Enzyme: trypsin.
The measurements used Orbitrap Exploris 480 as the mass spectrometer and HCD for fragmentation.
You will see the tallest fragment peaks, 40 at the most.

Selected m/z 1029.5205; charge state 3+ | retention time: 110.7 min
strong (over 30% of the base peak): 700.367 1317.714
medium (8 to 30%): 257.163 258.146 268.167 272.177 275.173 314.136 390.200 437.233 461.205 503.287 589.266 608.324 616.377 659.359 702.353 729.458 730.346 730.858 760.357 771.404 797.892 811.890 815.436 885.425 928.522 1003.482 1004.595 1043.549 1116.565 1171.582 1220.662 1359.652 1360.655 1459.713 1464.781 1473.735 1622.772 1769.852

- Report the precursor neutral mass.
  Mass (neutral) 3085.540 Da, computed as (m/z − 1.00728) × 3.

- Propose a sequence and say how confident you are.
  LWHEGHKDIVEDYFPSEFQLILDQK
Estimated probability: 0.99

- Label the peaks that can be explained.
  {"1317.714": "y11", "503.287": "y4", "702.353": "PSEFQL internal", "659.359": "y11++", "275.173": "y2", "811.890": "b13++", "437.233": "b3", "1769.852": "b14", "616.377": "y5", "258.146": "y2-NH3", "1220.662": "y10", "390.200": "y3", "589.266": "PSEFQ internal", "729.458": "y6", "1004.595": "y8", "885.425": "b14++", "1464.781": "y12", "272.177": "a2", "1622.772": "b13", "461.205": "FPSE internal", "1116.565": "b9", "314.136": "PSE internal", "257.163": "y2-H2O", "1459.713": "b12", "1003.482": "b8", "760.357": "b6", "608.324": "b10++"}